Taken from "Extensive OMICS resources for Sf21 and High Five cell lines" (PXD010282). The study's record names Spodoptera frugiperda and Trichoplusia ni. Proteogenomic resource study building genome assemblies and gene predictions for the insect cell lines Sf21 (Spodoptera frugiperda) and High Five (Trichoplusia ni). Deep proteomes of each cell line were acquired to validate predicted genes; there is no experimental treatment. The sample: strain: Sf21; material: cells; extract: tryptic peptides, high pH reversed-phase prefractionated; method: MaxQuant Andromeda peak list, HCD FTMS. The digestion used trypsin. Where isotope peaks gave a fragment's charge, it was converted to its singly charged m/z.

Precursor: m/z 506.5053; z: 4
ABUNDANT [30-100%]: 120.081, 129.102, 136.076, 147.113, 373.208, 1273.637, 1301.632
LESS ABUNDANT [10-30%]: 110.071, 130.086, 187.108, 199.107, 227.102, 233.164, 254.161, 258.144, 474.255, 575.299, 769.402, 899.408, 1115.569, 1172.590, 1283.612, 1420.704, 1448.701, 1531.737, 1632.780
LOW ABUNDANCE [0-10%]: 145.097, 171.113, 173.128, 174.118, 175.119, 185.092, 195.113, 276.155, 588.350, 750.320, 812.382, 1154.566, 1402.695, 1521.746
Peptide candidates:
* RPHDNLRPEGEFTTPEK (0.99)
Chemical formula: C87H135N27O29
Mass error: +0.1 ppm
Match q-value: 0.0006
Peak annotations: 110.071 = imm(H); 120.081 = imm(F); 129.102 = y1-18; 130.086 = y1-17; 147.113 = y1; 171.113 = int. TP-28; 187.108 = y3^2+; 199.107 = int. TP; 227.102 = int. PE; 254.161 = b2; 258.144 = y2-18; 276.155 = y2; 373.208 = y3; 474.255 = y4; 575.299 = y5; 1115.569 = b9; 1172.590 = b10; 1273.637 = a11; 1283.612 = b11-18; 1301.632 = b11; 1420.704 = a12; 1448.701 = b12; 1531.737 = b13-18; 1632.780 = y14